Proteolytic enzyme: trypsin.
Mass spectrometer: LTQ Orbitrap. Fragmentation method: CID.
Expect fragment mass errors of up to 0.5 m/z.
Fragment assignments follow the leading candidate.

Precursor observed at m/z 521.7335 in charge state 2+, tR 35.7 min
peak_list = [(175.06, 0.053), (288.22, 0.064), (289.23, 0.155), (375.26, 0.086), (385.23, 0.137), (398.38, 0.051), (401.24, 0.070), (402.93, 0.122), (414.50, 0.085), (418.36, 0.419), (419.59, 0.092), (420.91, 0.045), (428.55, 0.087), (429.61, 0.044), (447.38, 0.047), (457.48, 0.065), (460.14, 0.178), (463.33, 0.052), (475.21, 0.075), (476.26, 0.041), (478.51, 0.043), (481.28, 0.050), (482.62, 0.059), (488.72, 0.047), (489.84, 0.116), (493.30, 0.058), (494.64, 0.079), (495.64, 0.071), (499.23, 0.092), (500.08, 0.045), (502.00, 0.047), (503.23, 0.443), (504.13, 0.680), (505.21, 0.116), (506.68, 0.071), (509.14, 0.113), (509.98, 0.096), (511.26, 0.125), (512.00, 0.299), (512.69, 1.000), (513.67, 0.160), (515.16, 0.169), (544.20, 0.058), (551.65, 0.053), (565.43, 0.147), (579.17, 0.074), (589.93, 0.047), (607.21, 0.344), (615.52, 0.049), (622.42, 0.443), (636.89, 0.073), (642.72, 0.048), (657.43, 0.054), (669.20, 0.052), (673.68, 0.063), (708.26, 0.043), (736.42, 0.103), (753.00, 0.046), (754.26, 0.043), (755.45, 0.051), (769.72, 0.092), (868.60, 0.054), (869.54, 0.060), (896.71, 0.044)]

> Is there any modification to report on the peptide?
No, none to report.

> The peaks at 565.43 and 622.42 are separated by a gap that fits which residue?
Taking the difference yields 56.99, in agreement with glycine (G), residue mass 57.02.

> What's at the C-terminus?
That is arginine (R).

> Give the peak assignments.
289.23 is y2 | 385.23 is y6²⁺ | 401.24 is y3-NH3 | 418.36 is y3 | 512.69 is prec-H2O²⁺ | 565.43 is y4 | 622.42 is y5 | 736.42 is b7-H2O | 868.60 is b8

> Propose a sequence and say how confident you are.
EGSFGFENR - firm

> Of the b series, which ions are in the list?
b8.

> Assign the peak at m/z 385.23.
At m/z 385.23: y6²⁺, corresponding to the last 6 residues (FGFENR), charge 2+.